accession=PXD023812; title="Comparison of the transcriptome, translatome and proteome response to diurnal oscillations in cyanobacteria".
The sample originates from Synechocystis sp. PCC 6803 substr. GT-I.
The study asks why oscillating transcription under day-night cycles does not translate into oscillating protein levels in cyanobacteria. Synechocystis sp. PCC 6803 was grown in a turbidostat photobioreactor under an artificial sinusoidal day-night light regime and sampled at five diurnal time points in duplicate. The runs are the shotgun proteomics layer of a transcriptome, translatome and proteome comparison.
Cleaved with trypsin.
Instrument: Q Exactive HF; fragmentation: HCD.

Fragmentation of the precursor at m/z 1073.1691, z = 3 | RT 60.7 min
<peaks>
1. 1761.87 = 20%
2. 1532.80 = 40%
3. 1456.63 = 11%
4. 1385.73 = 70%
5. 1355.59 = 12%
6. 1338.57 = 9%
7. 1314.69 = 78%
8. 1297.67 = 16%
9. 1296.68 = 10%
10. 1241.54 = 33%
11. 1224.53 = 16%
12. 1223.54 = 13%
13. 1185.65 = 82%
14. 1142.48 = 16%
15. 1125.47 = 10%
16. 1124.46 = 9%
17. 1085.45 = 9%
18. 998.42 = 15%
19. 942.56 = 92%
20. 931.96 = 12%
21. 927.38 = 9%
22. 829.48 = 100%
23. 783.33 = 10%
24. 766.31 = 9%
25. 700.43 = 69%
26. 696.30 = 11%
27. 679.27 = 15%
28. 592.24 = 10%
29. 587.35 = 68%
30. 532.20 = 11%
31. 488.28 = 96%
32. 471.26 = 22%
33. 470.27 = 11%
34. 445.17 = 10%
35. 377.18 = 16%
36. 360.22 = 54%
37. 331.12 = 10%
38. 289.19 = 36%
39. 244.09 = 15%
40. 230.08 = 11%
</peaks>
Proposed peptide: VNYN[+0.9840]GFSGSASGVNTNN[+0.9840]FAENELELVQAAAK (50%); VNYN[+0.9840]GFSGSASGVNTN[+0.9840]NFAENELELVQAAAK (40%)
Organism: Synechocystis sp.
Measured neutral mass: 3216.485 Da
Assignments under the best match:
ion	m/z
y3	289.19
y4	360.22
y5	488.28
y6	587.35
y7	700.43
y8	829.48
y9	942.56
y11	1185.65
y12	1314.69
y13	1385.73
y14	1532.80
y16	1761.87
y17(2+)	931.96
b3	377.18
b6	696.30
b7	783.33
b9	927.38
b10	998.42
b11	1085.45
b12	1142.48
b13	1241.54
b14	1355.59
b15	1456.63
y5-17	471.26
y12-18	1296.68
y12-17	1297.67
b5-17	532.20
b6-17	679.27
b7-17	766.31
b12-18	1124.46
b13-18	1223.54
b13-17	1224.53
int. NN[+0.9840]	230.08
int. EN	244.09
int. TNN[+0.9840]	331.12
int. NTNN[+0.9840]	445.17
b12-18 13C	1125.47